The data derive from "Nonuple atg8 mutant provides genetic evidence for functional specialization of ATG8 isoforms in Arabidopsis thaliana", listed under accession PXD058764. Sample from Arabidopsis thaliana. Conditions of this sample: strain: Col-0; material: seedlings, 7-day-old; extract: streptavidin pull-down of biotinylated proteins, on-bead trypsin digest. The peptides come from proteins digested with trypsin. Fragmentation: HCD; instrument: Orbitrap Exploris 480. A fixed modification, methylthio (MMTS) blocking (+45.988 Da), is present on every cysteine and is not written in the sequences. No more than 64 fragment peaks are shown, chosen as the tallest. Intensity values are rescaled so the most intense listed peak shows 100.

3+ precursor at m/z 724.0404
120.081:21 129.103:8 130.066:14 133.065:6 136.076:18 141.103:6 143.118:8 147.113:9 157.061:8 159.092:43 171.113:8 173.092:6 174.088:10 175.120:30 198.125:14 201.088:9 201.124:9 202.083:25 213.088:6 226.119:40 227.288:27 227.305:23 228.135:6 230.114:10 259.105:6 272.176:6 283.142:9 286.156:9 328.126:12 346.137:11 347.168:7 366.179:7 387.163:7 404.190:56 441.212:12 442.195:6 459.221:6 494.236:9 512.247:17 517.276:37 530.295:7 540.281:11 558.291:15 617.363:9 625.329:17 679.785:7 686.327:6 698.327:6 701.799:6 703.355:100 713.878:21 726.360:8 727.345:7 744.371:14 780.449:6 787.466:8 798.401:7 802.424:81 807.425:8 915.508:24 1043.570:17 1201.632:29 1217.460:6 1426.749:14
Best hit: NSGSLVWPQGTQIVWIGGDR
Estimated probability: 0.99
Modifications: none; Molecular formula: C97H148N28O29; Theoretical neutral mass: 2169.0967 Da; Bonds covered: 15 of 19; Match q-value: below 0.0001; Stretches of unproven order: N1-S2, P8-Q9, G10-T11, G18-D19
Explained peaks: int IG-CO 143.118, immonium W 159.092, int IG 171.113, y3^2+ 174.088, y1 175.120, int PQ-CO 198.125, int SL 201.124, b2 202.083, int PQ 226.119, int IGG 228.135, int TQ 230.114, b3 259.105, int PQG 283.142, int VW 286.156, b4-H2O 328.126, b4 346.137, y3 347.168, y4-NH3 387.163, y4 404.190, b5-H2O 441.212, b5-NH3 442.195, b5 459.221, int PQGTQ 512.247, y5 517.276, a6 530.295, b6-H2O 540.281, b6 558.291, int PQGTQI 625.329, y6-NH3 686.327, y6 703.355, y13^2+ 713.878, b7-H2O 726.360, b7-NH3 727.345, b7 744.371, y14-NH3^2+ 798.401, y7 802.424, y8 915.508, y9 1043.570, y11 1201.632, y13 1426.749